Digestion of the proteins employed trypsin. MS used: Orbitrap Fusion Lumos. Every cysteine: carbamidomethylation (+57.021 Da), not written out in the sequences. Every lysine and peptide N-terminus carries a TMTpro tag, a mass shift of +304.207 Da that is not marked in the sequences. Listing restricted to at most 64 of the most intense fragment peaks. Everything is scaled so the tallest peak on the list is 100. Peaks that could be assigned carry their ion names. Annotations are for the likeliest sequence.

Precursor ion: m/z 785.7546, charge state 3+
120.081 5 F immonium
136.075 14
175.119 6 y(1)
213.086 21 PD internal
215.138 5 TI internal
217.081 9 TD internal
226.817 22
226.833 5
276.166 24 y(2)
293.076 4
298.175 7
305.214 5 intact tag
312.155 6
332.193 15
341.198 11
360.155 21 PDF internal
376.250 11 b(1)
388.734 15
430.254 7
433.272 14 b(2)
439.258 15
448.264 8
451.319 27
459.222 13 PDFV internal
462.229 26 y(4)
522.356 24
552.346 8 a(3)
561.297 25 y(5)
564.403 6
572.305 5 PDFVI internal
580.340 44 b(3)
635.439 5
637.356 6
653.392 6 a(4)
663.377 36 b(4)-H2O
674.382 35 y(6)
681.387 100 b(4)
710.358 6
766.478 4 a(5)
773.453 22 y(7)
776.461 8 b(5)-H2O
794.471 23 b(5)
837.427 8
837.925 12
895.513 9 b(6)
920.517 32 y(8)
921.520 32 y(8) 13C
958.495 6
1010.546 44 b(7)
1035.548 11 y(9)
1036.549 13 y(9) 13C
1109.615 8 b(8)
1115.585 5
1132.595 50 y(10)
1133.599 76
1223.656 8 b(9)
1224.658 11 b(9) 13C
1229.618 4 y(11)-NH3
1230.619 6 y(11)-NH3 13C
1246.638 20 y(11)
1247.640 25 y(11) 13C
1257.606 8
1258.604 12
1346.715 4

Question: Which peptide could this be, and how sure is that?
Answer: AGFTITDVNPDFVIVGETR
P(correct): 0.99

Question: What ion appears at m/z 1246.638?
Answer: m/z 1246.638, ion y(11), the last 11 residues (NPDFVIVGETR), charge 1+.

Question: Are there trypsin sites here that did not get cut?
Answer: Zero.